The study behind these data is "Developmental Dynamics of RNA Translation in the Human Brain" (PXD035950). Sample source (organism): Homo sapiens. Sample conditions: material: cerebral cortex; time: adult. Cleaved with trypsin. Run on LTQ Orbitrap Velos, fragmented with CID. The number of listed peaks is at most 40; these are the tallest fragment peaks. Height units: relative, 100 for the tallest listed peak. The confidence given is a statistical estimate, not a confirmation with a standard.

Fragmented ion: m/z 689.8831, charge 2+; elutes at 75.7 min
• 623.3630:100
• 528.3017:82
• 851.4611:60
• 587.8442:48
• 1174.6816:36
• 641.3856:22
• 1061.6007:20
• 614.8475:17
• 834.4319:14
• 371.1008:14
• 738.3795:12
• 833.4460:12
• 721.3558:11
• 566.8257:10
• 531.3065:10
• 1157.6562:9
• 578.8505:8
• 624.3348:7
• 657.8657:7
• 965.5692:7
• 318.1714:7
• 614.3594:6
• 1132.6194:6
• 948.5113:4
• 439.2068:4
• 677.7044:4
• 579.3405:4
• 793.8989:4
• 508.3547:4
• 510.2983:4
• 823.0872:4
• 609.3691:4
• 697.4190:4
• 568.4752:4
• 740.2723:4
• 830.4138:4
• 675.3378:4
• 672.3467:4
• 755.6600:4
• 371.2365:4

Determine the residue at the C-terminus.
Aspartate (D).

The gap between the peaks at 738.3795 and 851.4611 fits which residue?
Observed difference: 113.0816. Matching residue: leucine or isoleucine (L/I). Residue mass: 113.0841.

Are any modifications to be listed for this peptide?
Modifications to report: none.

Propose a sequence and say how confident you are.
1. EGGLGPLNIPLLAD 0.99

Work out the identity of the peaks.
mz,ion
510.2983,y5-18
528.3017,y5
624.3348,b7
641.3856,y6
721.3558,b8-17
738.3795,b8
833.4460,b9-18
834.4319,b9-17
851.4611,b9
948.5113,b10
965.5692,y9
1061.6007,b11
1157.6562,b12-17
1174.6816,b12